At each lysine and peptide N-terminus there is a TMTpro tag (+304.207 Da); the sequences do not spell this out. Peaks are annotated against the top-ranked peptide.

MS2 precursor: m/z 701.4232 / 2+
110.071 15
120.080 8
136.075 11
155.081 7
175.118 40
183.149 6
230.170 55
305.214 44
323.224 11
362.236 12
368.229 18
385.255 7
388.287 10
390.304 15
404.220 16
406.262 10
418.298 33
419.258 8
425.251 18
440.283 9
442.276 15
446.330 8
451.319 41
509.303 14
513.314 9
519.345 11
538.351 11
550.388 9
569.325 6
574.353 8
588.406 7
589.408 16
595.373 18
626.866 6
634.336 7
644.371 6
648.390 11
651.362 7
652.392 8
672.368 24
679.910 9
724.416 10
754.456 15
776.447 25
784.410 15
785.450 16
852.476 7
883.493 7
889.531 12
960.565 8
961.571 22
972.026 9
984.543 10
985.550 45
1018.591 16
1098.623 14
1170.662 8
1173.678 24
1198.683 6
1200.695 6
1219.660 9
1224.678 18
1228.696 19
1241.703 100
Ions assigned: {"y1": 175.118, "intact tag": 305.214, "y3-NH3": 368.229, "y3": 385.255, "a1": 390.304, "b1": 418.298, "y4-NH3": 425.251, "y4": 442.276, "y5": 513.314, "b2": 519.345, "b3": 648.390, "y7": 754.456, "b4": 776.447, "y8": 883.493, "b5": 889.531, "b6": 960.565, "y9": 984.543}
Peptide: LTEQLAGPLR
Certainty: 0.99
Elemental formula: C56[13C]7H109N15[15N]2O18
Monoisotopic mass: 1400.8312 Da
Error: +0.5 ppm
Explained intensity: 29%
Bonds covered: 8 of 9
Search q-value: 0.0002
Residues the ladder does not order: P8-L9

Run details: The sample material stems from Mus musculus. Sample conditions: strain: C57BL/6J; genotype: wild type; mixed in run: ages 6, 15, 24 and 30 months. Protein digestion was performed with trypsin. The measurements were made on Orbitrap Fusion Lumos.